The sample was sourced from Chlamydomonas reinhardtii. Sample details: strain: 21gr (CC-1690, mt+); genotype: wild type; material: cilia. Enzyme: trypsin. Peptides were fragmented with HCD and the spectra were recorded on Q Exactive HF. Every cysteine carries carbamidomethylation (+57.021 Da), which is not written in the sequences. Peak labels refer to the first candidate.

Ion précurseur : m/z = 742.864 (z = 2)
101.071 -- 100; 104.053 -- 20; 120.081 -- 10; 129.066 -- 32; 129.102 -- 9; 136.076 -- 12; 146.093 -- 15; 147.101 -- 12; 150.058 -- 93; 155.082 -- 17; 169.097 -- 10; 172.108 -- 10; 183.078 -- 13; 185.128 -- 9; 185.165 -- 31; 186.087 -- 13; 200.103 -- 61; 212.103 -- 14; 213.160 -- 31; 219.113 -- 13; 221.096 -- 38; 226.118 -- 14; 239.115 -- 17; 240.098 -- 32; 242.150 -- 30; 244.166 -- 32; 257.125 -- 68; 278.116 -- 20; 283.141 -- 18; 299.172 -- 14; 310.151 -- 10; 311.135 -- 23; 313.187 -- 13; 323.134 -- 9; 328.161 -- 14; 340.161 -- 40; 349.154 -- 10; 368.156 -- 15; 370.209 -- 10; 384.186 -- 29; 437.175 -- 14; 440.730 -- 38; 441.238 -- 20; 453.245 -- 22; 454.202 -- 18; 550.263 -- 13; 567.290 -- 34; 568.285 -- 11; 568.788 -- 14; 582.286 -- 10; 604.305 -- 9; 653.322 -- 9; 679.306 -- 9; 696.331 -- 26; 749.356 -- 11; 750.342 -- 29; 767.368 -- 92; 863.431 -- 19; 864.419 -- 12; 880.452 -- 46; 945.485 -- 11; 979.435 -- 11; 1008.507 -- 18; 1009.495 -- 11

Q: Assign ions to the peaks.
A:
150.058	y1
221.096	y2
278.116	y3
349.154	y4
212.103	b2
340.161	b3
454.202	b4
567.290	b5
696.331	b6
767.368	b7
880.452	b8
1008.507	b9
323.134	b3-NH3
437.175	b4-NH3
550.263	b5-NH3
679.306	b6-NH3
749.356	b7-H2O
750.342	b7-NH3
863.431	b8-NH3
200.103	int AGA
257.125	int QAG
313.187	int ALQ
328.161	int QQA
370.209	int LQQ
453.245	int PQNI
582.286	int PQNIE
653.322	int PQNIEA
101.071	Q immonium
104.053	M immonium

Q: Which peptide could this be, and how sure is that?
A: NPQNIEALQQAGAM
Confidence in the match: 99%

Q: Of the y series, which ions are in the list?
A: y1, y2, y3 and y4.